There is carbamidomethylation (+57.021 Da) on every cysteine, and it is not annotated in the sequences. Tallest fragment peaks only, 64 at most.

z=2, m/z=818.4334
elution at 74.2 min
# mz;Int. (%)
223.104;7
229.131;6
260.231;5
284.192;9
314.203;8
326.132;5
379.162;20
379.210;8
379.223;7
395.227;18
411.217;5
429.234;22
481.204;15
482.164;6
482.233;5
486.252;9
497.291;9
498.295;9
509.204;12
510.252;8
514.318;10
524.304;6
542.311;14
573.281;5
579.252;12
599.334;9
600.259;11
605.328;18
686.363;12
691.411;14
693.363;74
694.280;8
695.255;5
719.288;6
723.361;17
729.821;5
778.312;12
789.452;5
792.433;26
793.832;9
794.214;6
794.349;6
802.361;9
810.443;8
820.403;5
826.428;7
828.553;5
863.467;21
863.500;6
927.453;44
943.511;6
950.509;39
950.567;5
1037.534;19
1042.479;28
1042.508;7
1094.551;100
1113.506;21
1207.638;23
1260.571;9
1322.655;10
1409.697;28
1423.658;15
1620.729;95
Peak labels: y3 379.210; y6 693.363; y7 792.433; y8 863.467; y9 950.509; y10 1037.534; y11 1094.551; y12 1207.638; y13 1322.655; y14 1409.697; b3 314.203; b4 429.234; b5 542.311; b6 599.334; b7 686.363; b10 943.511; b4-H2O 411.217; b5-H2O 524.304; b9-H2O 826.428; a5 514.318
Putative peptide: LISDLGSSAVSNLGFR - firm, 99%
PTMs: none | Molecular formula: C71H118N20O24 | Calculated mass: 1634.8628 Da | Backbone bonds with an ion: 10 of 15 | Neutral mass: 1634.852 Da | Residues the ladder does not order: S11-L13, G14-R16

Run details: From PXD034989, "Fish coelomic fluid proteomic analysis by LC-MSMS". Peptides were produced with trypsin as the protease. The instrument was timsTOF Pro.